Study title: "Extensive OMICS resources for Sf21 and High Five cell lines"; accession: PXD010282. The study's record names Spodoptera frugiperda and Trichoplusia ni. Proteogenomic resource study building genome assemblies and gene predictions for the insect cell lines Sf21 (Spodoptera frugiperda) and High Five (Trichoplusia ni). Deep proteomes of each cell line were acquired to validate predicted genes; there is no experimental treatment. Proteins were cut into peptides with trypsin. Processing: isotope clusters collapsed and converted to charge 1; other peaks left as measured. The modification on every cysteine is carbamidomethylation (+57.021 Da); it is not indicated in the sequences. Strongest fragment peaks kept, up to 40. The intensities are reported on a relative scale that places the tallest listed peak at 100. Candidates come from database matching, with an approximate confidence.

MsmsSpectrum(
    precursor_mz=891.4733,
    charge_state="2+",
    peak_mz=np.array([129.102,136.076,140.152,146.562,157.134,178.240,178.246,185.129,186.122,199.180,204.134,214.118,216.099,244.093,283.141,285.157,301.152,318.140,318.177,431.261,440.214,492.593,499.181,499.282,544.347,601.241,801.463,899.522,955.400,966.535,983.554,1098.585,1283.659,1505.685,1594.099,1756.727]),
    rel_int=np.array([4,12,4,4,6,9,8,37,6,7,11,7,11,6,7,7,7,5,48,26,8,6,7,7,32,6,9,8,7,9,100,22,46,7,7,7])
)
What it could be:
1) LAVNTGQDPENVLINGK (99%)
Mods: none
Precursor error: +0.1 ppm
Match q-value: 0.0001
Observed mass: 1780.932 Da
Residues whose order the peaks leave open: L1-A2, V3-T5, G6-Q7, P9-V12, G16-K17
Assignments: 129.102 -> y1-H2O+, 157.134 -> a2+, 185.129 -> b2+, 186.122 -> y2-H2O+, 204.134 -> y2+, 214.118 -> int. VN, 216.099 -> int. NT, 244.093 -> int. QD, 285.157 -> int. AVN, 301.152 -> y3-NH3+, 318.177 -> y3+, 431.261 -> y4+, 440.214 -> int. PENV, 499.282 -> b5+, 544.347 -> y5+, 966.535 -> y9-NH3+, 983.554 -> y9+, 1098.585 -> y10+, 1283.659 -> y12+